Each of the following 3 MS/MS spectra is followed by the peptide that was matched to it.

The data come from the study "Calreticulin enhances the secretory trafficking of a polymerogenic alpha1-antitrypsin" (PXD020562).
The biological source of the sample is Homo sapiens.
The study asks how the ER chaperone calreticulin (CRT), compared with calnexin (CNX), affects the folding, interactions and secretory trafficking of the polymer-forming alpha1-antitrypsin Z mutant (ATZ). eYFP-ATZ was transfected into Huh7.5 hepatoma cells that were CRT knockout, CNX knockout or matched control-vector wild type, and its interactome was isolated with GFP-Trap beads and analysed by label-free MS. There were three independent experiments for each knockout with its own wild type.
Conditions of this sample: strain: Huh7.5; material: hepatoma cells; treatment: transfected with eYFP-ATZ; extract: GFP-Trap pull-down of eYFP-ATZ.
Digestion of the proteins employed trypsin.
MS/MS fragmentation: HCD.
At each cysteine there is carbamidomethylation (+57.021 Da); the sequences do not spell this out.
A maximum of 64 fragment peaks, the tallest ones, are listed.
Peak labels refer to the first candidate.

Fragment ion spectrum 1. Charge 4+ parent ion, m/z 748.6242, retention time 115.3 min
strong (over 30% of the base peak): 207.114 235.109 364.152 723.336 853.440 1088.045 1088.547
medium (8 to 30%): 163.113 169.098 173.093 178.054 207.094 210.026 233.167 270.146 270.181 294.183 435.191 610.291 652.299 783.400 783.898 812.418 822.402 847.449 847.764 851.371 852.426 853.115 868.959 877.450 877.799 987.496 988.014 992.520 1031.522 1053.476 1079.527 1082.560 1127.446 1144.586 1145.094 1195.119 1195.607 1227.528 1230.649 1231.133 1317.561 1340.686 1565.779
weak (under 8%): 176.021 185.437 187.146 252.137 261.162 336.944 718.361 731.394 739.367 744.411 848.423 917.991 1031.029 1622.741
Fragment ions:
207.114,a2
1088.547,y20(2+) isotope
235.109,b2
364.152,b3
1088.045,y20(2+)
723.336,y7
652.299,y6
822.402,y8
294.183,y2
1145.094,y21(2+) isotope
783.898,y14(2+) isotope
169.098,AP internal
1565.779,y14
435.191,b4
270.146,PAT internal
783.400,y14(2+)
1195.119,y22(2+)
987.496,y18(2+)
1144.586,y21(2+)
1082.560,y10
1031.522,y19(2+) isotope
1230.649,y23(2+)
853.115,y24(3+)
1079.527,y20-17(2+)
233.167,FL-28 internal
173.093,AT internal
1031.029,y19(2+)
252.137,PAT-18 internal
261.162,FL internal
Hits:
  SFEAPATINSASLHPEKEFLVAGGEDFK: high, 99%
Mods: none; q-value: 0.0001

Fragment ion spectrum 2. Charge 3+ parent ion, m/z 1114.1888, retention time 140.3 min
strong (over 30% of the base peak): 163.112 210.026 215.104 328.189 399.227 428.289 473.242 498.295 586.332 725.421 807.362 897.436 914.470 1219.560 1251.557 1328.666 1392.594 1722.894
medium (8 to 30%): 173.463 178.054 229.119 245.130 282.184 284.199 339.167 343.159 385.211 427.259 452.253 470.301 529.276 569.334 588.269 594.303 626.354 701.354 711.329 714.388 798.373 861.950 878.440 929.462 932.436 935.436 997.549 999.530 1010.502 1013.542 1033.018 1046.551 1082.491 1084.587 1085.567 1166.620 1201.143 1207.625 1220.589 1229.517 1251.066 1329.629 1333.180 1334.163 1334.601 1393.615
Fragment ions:
328.189,b3
399.227,DIVA internal
498.295,b5
807.362,y7
473.242,DPFI internal
725.421,b7
215.104,b2
1392.594,y11
529.276,y5
284.199,IVA internal
1229.517,y10
1084.587,b10
1251.066,y20(2+)
1082.491,y9
470.301,a5
935.436,y8
427.259,b4
Hits:
  VDIVAINDPFIDLNYM(+15.99)VYM(+15.99)FQYDSTHGK: fairly high, 90%
Mods: oxidation on M16 and oxidation on M19; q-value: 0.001

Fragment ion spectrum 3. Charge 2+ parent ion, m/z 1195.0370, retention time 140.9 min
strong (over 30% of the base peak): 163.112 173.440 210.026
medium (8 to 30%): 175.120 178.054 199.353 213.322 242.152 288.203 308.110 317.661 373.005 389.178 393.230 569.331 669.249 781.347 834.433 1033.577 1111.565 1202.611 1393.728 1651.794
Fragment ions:
1393.728,y13
1033.577,y9
308.110,b2
1651.794,y15
393.230,y3
175.120,y1
Hits:
  FCLEGMEESGSEGLDELIFAR: fairly high, 90%
Mods: only the fixed ones; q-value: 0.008